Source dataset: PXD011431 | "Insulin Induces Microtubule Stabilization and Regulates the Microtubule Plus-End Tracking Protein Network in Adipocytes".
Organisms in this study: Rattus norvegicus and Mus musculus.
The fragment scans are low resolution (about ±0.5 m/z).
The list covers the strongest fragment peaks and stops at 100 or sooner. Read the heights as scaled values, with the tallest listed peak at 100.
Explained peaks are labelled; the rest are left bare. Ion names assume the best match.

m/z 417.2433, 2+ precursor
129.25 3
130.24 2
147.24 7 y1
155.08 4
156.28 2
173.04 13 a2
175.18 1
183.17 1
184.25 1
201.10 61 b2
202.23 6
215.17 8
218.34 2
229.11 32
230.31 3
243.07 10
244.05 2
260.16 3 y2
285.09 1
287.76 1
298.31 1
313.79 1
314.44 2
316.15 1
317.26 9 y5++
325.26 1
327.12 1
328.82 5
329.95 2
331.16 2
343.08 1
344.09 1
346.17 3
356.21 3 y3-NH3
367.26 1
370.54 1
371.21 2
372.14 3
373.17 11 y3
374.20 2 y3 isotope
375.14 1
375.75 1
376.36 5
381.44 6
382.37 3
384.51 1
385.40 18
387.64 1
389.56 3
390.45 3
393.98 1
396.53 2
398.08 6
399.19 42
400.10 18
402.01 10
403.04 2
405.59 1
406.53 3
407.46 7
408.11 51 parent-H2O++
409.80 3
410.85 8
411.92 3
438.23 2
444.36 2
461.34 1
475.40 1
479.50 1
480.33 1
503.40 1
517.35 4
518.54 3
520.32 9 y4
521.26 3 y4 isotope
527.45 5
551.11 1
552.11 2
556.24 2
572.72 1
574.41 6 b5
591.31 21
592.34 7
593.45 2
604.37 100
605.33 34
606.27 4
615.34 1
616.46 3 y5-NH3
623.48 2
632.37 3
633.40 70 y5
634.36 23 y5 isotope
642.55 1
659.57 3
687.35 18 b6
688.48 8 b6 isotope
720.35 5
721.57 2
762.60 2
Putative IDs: {"AELM[Oxidation]LLK": "99%"}
Modified residues: oxidation on M4
Monoisotopic mass: 832.4728 Da
Backbone bonds with an ion: 5 of 6
Measured neutral mass: 832.472 Da